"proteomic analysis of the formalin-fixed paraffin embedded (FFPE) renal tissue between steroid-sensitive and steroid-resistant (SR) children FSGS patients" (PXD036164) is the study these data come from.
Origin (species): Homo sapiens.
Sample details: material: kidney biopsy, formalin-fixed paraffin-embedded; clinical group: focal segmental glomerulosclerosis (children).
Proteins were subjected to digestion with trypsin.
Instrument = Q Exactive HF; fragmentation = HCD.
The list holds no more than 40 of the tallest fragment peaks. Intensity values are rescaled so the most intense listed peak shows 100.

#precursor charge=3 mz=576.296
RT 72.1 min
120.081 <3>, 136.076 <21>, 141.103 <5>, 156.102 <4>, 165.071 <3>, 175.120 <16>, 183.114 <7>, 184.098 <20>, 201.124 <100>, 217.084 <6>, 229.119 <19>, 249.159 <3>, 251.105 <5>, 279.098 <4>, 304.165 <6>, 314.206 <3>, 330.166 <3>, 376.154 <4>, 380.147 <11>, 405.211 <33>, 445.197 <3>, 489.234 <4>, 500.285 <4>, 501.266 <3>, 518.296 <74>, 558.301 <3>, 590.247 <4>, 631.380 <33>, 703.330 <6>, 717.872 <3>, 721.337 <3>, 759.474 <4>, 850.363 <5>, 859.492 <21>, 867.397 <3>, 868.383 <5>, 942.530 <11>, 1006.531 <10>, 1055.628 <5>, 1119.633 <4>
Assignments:
y1	175.120
y2	304.165
y3	405.211
y4	518.296
y5	631.380
y6	859.492
y7	1006.531
b2	229.119
b3	330.166
b4	445.197
b6	721.337
b7	868.383
y4-H2O	500.285
y4-NH3	501.266
y7-CH4SO	942.530
b5-H2O	590.247
b6-H2O	703.330
b7-H2O	850.363
a2	201.124
int(TD)	217.084
int(DY-CO)	251.105
int(DY)	279.098
int(M[Oxidation]K[Succinyl])	376.154
int(TDY)	380.147
imm Y	136.076
Ranked matches:
#1 DLTDYLM[Oxidation]K[Succinyl]ILTER | 90%
Mods: oxidation on M7 and succinylation on K8; Molecular formula: C75H123N17O27S; Share of listed intensity explained: 84%; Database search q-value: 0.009; Order taken from the database: D1-L2, Y5-L6